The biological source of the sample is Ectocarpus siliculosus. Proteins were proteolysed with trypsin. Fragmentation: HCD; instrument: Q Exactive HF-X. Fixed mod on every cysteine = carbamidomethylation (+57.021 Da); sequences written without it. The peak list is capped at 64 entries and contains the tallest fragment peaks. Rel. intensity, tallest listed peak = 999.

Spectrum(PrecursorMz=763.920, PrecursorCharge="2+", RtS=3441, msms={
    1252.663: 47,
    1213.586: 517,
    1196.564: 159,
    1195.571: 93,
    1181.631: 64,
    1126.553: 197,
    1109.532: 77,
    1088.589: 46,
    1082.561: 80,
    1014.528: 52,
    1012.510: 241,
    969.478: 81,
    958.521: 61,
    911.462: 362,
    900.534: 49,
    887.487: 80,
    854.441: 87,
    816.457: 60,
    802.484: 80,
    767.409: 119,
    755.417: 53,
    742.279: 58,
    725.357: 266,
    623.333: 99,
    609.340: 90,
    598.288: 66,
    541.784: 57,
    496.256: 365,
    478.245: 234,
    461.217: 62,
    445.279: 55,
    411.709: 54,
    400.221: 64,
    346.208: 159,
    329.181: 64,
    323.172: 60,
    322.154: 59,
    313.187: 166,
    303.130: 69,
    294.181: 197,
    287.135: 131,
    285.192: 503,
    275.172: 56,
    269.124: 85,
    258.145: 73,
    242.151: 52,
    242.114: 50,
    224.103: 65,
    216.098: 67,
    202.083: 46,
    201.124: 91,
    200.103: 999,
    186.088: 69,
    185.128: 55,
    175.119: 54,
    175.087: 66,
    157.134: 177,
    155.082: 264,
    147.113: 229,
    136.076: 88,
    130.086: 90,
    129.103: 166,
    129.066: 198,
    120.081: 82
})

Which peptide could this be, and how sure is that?
RENIPDPFLVAQK (confident, 99%)

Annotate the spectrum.
120.081  immonium F
129.103  y1-H2O
130.086  y1-NH3
147.113  y1
258.145  y2-NH3
269.124  b2-NH3
275.172  y2
329.181  y3-NH3
346.208  y3
411.709  b7++
445.279  y4
496.256  b4-NH3
541.784  b9++
725.357  b6
802.484  y7
969.478  b8
1082.561  b9
1181.631  b10
1252.663  b11

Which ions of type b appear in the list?
b6, b7, b8, b9, b10 and b11.

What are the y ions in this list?
y1, y2, y3, y4 and y7.